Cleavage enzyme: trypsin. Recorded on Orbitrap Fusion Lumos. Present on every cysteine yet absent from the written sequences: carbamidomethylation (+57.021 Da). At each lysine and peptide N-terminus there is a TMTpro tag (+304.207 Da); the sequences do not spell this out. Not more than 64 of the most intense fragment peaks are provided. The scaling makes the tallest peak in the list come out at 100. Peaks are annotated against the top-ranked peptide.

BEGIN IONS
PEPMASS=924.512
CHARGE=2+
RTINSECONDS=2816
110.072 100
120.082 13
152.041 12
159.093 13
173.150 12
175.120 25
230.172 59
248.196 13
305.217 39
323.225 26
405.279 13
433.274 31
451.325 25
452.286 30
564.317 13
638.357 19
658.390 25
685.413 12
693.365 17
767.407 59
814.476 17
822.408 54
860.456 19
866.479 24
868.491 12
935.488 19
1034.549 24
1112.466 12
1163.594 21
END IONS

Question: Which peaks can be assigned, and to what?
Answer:
F immonium	120.082
intact tag	305.217
a1	405.279
b1	433.274
y1	451.325
b2	564.317
y3	685.413
b3	693.365
y4	814.476
b4	822.408
b5	935.488
b6	1034.549
b7	1163.594

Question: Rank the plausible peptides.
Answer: QMEELVEFSK (prob. 0.99)